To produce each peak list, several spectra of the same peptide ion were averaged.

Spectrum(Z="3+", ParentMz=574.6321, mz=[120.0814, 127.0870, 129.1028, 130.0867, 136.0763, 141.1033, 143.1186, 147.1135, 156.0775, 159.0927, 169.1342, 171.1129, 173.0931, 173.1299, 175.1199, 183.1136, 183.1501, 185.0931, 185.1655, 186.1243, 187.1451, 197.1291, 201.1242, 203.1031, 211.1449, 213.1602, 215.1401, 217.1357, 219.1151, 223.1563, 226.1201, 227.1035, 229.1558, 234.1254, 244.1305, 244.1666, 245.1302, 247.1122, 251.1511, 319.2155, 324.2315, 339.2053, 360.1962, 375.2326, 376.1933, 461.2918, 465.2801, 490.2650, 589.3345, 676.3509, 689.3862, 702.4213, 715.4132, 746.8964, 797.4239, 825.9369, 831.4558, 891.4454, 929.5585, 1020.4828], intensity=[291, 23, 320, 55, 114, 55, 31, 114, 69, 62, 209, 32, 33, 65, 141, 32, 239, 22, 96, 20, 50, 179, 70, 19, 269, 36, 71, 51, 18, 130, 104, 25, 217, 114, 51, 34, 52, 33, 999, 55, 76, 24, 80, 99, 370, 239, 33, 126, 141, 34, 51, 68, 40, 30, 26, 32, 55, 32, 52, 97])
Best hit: AGTDTRFAAEIVDISR, 0.99
Mods: none
Molecular formula: C73H120N22O26
Calculated monoisotopic mass: 1720.8744 Da
Share of listed intensity explained: 20%
Cleavages seen: 10 of 15
Protein: Exoribonuclease 2 (rnb, P30850)
Taxon: Escherichia coli
Residues the ladder does not order: T5-A9, I14-S15
Identified fragments:
- imm(F), 120.0814
- y1, 175.1199
- y2-NH3, 245.1302
- y3, 375.2326
- y4, 490.2650
- y5, 589.3345
- y12++, 689.3862
- y6, 702.4213
- y13++, 746.8964
- y14++, 797.4239
- y15++, 825.9369
- y7, 831.4558
- b9, 891.4454
- b10, 1020.4828

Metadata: Organism: Escherichia coli. Precursors were fragmented using HCD.